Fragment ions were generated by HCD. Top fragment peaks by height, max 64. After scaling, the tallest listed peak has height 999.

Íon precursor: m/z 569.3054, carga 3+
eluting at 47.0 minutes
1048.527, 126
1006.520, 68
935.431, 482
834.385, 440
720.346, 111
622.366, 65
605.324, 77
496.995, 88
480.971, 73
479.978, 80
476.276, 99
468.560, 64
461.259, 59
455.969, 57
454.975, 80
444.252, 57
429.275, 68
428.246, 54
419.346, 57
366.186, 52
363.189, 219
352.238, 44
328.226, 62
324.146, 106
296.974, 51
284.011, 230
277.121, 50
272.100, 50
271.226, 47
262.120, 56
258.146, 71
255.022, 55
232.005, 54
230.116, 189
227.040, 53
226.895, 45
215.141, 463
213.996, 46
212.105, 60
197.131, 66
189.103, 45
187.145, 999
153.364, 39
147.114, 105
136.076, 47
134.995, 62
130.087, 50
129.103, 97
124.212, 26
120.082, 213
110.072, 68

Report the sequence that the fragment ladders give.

Precursor (3+) at m/z 569.3054: neutral mass 1704.894 Da.

From a start of water plus a proton (19.018), the y ions read from the C-terminal end:
y1 147.114: +128.096 = K
y3 363.189: +216.075 = maybe D + T, or E + S; order not shown
y4 476.276: +113.087 = L/I
y5 605.324: +129.048 = E
y6 720.346: +115.022 = D
y7 834.385: +114.039 = N
y8 935.431: +101.046 = T
y9 1048.527: +113.096 = L/I
MH+ minus the last y ion: 657.37 = residues left unassigned

The b ions, taken from the N-terminus, build up from a proton (1.007):
b2 215.141: +214.134 = maybe L/I + T; order not shown
b3 328.226: +113.085 = L/I
b4 429.275: +101.049 = T

Given the precursor mass, the b ion at 429.275 and the y ion at 1048.527 break bonds that are 229.11 apart: maybe Q + T; order not shown

Partial sequence: <gap 214.134>LT<gap 229.11>LTNDEL<gap 216.075>K. Any L could be I.

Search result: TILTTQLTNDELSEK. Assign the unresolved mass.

The gap of 214.134 is TI, calculated 214.132.
The gap of 229.11 is TQ, calculated 229.106.
The gap of 216.075 is SE, calculated 216.075.
Calculated mass 1704.878 Da; observed 1704.894 Da.

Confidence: high, 99%
Labelled peaks: 129.103 y1-H2O+, 130.087 y1-NH3+, 147.114 y1+, 187.145 a2+, 197.131 b2-H2O+, 212.105 internal TQ-H2O, 215.141 b2+, 230.116 internal TQ, 258.146 y2-H2O+, 328.226 b3+, 363.189 y3+, 429.275 b4+, 444.252 internal LTTQ, 476.276 y4+, 605.324 y5+, 720.346 y6+, 834.385 y7+, 935.431 y8+, 1048.527 y9+